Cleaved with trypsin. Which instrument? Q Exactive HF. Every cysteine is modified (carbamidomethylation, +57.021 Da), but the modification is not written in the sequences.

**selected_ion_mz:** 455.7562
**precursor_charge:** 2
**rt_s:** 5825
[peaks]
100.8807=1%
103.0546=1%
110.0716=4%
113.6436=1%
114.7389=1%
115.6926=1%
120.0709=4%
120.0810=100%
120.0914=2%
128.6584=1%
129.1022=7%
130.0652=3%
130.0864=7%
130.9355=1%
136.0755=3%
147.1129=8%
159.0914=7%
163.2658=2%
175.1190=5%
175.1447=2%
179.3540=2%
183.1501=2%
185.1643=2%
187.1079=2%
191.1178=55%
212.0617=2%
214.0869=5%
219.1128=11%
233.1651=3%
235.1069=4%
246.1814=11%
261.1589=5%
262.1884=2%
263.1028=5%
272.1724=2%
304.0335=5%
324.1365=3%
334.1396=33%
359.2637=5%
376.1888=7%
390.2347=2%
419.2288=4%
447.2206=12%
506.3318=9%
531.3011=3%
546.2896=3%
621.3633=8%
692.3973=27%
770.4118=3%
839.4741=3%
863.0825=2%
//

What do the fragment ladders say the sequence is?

Charge 2+ and m/z 455.7562 put the neutral mass of the precursor at 909.498 Da.

From a start of water plus a proton (19.018), the y ions read from the C-terminal end:
y1 147.1129: +128.0951 = K
y2 246.1814: +99.0685 = V
y3 359.2637: +113.0823 = L/I
y4 506.3318: +147.0681 = F
y5 621.3633: +115.0315 = D
y6 692.3973: +71.0340 = A
y7 839.4741: +147.0768 = F
Remainder from the last y ion to MH+: 71.03 = A

Result: AFADFLVK, 909.496 Da (calculated). The ladders do not distinguish L from I.

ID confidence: almost certain, 99%
Fragment matches: F immonium at 120.0810; y1-H2O at 129.1022; y1-NH3 at 130.0864; y1 at 147.1129; a2 at 191.1178; b2 at 219.1128; FL-CO internal at 233.1651; DF-CO internal at 235.1069; y2 at 246.1814; FL internal at 261.1589; DF internal at 263.1028; FAD internal at 334.1396; y3 at 359.2637; DFL internal at 376.1888; ADFL internal at 447.2206; y4 at 506.3318; y5 at 621.3633; y6 at 692.3973; y7 at 839.4741